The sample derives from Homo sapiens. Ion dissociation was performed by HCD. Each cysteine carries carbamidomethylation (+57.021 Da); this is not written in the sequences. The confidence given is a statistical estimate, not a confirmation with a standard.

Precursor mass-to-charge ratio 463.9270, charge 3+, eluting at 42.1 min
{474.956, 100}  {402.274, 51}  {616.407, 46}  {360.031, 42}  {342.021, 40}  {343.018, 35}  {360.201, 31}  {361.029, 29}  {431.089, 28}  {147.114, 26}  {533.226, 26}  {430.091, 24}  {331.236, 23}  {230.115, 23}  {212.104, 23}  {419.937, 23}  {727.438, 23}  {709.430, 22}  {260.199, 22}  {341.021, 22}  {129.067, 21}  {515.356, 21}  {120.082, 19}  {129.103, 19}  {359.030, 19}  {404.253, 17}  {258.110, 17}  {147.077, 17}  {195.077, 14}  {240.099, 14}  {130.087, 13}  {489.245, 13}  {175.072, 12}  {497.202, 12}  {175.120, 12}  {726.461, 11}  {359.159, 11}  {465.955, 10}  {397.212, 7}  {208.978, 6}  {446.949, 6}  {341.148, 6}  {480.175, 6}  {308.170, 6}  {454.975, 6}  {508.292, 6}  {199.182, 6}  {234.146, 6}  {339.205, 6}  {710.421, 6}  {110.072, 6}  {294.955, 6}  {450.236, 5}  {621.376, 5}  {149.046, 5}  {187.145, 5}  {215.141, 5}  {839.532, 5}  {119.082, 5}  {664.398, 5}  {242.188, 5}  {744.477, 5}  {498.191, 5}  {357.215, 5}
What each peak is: 147.114 [y1], 260.199 [y2], 331.236 [y3], 402.274 [y4], 515.356 [y5], 616.407 [y6], 175.072 [b2], 533.226 [b5], 129.103 [y1-H2O], 130.087 [y1-NH3], 242.188 [y2-H2O], 726.461 [y7-H2O], 727.438 [y7-NH3], 839.532 [y8-H2O], 258.110 [b3-H2O], 147.077 [a2], 341.148 [internal-TQE-H2O], 357.215 [internal-TLAA], 359.159 [internal-TQE]
Possible identities:
* SSTQELQTLAALK 0.99
Intensity explained: 33%
Taxon: Homo sapiens
Neutral mass: 1388.759 Da
Stretches of unproven order: T3-E5, L6-Q7